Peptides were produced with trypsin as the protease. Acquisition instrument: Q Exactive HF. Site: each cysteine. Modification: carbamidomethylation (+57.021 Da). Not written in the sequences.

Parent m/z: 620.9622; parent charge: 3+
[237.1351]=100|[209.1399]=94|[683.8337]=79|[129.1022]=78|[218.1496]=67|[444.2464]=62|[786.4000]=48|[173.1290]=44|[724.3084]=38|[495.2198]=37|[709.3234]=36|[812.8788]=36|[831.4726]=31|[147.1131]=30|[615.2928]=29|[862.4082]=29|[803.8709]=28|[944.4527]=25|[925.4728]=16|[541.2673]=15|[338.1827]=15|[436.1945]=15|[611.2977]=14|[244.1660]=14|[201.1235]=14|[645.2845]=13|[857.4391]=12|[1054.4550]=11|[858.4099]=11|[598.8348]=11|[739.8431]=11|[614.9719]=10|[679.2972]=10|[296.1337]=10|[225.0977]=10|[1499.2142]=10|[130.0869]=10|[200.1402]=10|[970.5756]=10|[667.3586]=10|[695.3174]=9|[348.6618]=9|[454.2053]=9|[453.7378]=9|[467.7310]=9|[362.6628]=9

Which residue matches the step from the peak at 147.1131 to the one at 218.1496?
A gap of 71.0365 fits alanine (A), residue mass 71.0371.

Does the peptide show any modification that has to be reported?
None to report.

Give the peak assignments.
147.11: y1 +K | 218.15: y2 +A | 444.25: y4 +PE | 683.83: y12(2+) | 812.88: y14(2+) +EE | 862.41: y15(2+) +V | 237.14: b2 +HV | 495.22: b4 +EE | 679.30: b6 +PS | 645.28: b11(2+) | 709.32: b12(2+) +Q | 129.10: y1-H2O | 130.09: y1-NH3 | 200.14: y2-H2O | 201.12: y2-NH3 | 739.84: y13-NH3(2+) | 803.87: y14-H2O(2+) | 209.14: a2 | 338.18: a3 | 615.29: parent-NH3(3+) | 225.10: internal SH

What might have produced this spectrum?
{"HVEEPSKEESHQPEAK": "99%"}
Probably mixed in: ASHSAPAADSTPK (2+), giving 244.17: y2 | 296.13: b3 | 454.21: b5 | 786.40: y8 | 857.44: y9